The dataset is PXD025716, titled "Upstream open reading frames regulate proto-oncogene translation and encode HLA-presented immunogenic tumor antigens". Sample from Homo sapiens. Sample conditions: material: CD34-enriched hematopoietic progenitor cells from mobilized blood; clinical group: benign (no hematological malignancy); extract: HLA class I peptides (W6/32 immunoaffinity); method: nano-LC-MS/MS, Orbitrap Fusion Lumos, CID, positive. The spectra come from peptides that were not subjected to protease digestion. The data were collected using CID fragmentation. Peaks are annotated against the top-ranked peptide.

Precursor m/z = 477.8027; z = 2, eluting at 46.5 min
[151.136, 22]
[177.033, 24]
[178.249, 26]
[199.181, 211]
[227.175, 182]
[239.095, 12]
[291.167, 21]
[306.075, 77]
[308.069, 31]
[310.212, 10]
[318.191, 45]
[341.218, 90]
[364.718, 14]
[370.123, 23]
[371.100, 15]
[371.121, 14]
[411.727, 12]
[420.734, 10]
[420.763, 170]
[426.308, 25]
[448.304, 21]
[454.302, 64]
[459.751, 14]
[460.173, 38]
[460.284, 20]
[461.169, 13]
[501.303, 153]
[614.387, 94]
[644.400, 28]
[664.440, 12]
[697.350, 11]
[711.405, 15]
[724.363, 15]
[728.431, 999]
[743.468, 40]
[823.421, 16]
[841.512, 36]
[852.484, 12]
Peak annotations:
y3	291.167
y5	501.303
y6	614.387
y7	728.431
y7 2+	364.718
y8	841.512
b2	227.175
b3	341.218
b4	454.302
b6	664.440
y7-NH3	711.405
a2	199.181
a4	426.308
Ranking:
  IINLPIGSK, probability 99%
Modifications: none
Molecular formula: C44H79N11O12
Calculated mass: 953.5910 Da
Precursor mass error: -0.1 ppm
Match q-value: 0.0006
Species: Homo sapiens
Order taken from the database: P5-I6, G7-K9